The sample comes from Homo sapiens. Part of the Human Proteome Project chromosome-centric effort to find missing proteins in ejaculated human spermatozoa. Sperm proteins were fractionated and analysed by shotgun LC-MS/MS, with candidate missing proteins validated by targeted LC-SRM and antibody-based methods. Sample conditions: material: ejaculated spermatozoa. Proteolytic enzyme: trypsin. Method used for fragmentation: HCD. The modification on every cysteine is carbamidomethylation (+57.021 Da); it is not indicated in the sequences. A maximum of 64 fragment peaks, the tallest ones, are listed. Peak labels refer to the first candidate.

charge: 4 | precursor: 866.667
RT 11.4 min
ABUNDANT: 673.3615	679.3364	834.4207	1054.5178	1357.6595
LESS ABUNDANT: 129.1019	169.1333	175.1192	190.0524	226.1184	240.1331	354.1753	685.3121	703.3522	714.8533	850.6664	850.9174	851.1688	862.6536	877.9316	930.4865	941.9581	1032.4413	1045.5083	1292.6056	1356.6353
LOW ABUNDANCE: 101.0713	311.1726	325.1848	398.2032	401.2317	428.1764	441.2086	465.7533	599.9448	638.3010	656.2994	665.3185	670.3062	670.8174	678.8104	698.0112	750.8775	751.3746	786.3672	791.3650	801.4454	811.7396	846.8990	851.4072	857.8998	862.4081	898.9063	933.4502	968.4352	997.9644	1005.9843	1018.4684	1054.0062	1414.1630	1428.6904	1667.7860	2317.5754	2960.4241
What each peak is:
ion	m/z
imm. Q	101.0713
y1+	175.1192
b1+	190.0524
int(QP)	226.1184
int(PAA)	240.1331
int(PVQ)	325.1848
int(QPQ)	354.1753
y7++	401.2317
int(PGGTD)	428.1764
int(PQQS)	441.2086
y8++	465.7533
b12-NH3++	670.3062
y13-NH3++	670.8174
y6+	673.3615
b12++	678.8104
y13++	679.3364
y21+++	703.3522
y14++	714.8533
b14++	791.3650
y7+	801.4454
y17++	834.4207
b15-NH3++	846.8990
parent-CH4SO++++	850.6664
parent-CH4SO++++ M+1	850.9174
parent-CH4SO++++ M+2	851.1688
parent-NH3++++	862.4081
parent-NH3++++ M+1	862.6536
y18++	877.9316
b16++	898.9063
y8+	930.4865
y19-NH3++	933.4502
y19++	941.9581
b9-CH4SO+	968.4352
y20++	1005.9843
b19++	1018.4684
b9+	1032.4413
y9+	1045.5083
b20++	1054.0062
y21++	1054.5178
b12+	1356.6353
y13+	1357.6595
y14+	1428.6904
Plausible peptides:
1) (+42.01)-M(+15.99)EEGGRDKAPVQPQQSPAAAPGGTDEKPSGKER, fairly high
Calculated mass: 3462.6434 Da
Matched intensity: 84%
Bonds covered: 14 of 32
Protein: 26S proteasome non-ATPase regulatory subunit 2 (PSMD2, Q13200)
Position in protein: 1-33
Neutral mass: 3462.639 Da
Stretches of unproven order: E2-A9, P10-Q12, P17-A19, P21-T24, P28-E32